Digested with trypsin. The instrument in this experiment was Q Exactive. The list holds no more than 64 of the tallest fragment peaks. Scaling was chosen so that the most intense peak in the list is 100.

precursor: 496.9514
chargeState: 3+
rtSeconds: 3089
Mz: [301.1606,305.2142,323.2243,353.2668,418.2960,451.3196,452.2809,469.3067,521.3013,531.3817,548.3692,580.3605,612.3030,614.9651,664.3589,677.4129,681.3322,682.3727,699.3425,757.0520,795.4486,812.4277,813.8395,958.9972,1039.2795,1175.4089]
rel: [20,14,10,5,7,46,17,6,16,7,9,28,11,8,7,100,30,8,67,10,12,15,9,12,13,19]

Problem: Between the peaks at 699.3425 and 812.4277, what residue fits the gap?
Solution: The difference is 113.0852, which corresponds to leucine or isoleucine (L/I), residue mass 113.0841.

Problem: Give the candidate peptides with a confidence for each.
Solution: (+304.21)-FC(+57.02)SLPEK(+304.21)
How sure: 0.99

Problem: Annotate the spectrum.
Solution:
- 677.41: y3
- 699.34: b3
- 451.32: y1
- 681.33: b3-H2O
- 580.36: y2
- 452.28: b1
- 812.43: b4
- 305.21: cleaved tag

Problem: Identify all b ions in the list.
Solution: b1, b3 and b4.

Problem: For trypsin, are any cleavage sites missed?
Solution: No site was missed.